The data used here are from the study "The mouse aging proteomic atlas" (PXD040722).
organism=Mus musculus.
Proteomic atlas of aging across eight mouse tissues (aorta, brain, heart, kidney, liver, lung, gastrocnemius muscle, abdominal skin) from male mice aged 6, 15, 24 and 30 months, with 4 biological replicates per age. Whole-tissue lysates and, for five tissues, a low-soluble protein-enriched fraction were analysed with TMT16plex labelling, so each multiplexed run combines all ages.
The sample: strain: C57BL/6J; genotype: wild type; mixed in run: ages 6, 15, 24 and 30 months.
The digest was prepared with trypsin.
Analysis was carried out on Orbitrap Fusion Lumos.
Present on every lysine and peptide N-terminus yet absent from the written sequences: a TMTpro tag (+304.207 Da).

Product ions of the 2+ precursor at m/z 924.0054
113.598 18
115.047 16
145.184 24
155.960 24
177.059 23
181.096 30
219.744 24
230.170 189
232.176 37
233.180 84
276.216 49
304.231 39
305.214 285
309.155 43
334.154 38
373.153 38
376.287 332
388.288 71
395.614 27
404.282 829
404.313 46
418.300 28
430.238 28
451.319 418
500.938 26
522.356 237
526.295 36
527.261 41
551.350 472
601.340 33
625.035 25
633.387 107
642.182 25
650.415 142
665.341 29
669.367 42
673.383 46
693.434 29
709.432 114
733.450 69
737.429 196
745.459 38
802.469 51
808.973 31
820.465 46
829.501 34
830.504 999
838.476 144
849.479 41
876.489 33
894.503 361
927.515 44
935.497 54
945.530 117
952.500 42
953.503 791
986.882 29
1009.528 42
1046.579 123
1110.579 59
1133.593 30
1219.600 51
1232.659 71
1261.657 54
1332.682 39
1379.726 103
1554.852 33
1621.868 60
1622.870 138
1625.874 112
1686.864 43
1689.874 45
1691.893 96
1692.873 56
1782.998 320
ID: VFWTDPM[Oxidation]QAK, secure
Modifications: oxidation on M7; Mass error: +1.0 ppm; Matched intensity: 72%; Species: Mus musculus; Measured neutral mass: 1845.996 Da
Peaks accounted for: {"y1 +K": 451.319, "y2 +A": 522.356, "y3 +Q": 650.415, "y5 +PM[Oxidation]": 894.503, "y6 +D": 1009.528, "y7 +T": 1110.579, "b1 +V": 404.282, "b2 +F": 551.350, "b3 +W": 737.429, "b4 +T": 838.476, "b5 +D": 953.503, "y3-NH3": 633.387, "y4-CH4SO": 733.450, "y5-CH4SO": 830.504, "y6-CH4SO": 945.530, "y7-CH4SO": 1046.579, "y8-CH4SO": 1232.659, "y9-CH4SO": 1379.726, "b4-H2O": 820.465, "b5-H2O": 935.497, "b7-CH4SO": 1133.593, "b8-CH4SO": 1261.657, "b9-CH4SO": 1332.682, "a1": 376.287, "a3": 709.432, "FW internal": 334.154, "PM[Oxidation]Q internal": 373.153, "intact tag": 305.214}